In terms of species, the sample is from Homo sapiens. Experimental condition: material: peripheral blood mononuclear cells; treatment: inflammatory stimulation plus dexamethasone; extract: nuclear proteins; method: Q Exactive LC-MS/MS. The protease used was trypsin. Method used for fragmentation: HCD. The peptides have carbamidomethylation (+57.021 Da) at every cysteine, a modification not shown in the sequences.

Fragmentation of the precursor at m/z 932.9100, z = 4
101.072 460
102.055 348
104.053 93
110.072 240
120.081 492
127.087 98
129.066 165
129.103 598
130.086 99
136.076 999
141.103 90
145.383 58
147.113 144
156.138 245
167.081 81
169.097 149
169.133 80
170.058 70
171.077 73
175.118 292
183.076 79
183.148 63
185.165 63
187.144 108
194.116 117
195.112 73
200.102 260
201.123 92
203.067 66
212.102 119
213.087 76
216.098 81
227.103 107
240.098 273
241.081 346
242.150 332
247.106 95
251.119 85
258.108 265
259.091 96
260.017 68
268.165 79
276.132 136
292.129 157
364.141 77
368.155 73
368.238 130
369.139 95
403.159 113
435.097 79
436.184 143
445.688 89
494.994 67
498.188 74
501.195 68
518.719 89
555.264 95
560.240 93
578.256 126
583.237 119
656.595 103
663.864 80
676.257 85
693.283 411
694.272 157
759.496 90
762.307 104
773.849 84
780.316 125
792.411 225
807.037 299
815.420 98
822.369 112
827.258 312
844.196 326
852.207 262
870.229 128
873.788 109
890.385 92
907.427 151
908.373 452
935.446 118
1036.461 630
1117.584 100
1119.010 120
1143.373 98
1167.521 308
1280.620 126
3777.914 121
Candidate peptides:
1. ERYEDSQQEEAQYGAMFQEQLMTLKEECEK selected as M+1 (80%)
Ion assignments:
mz,ion
147.113,y1+ +K
436.184,y3+ +CE
694.272,y5+ +EE
822.369,y6+ +K
935.446,y7+ +L
1167.521,y9+ +MT
1280.620,y10+ +L
1036.461,y17++
578.256,b4+
693.283,b5+ +D
780.316,b6+ +S
908.373,b7+ +Q
518.719,b8++ +Q
583.237,b9++ +E
129.103,y1-H2O+
130.086,y1-NH3+
560.240,b4-H2O+
676.257,b5-NH3+
762.307,b6-H2O+
445.688,b7-H2O++
102.055,a1+
292.129,internal YGA
101.072,Imm-Q
104.053,Imm-M
120.081,Imm-F
136.076,Imm-Y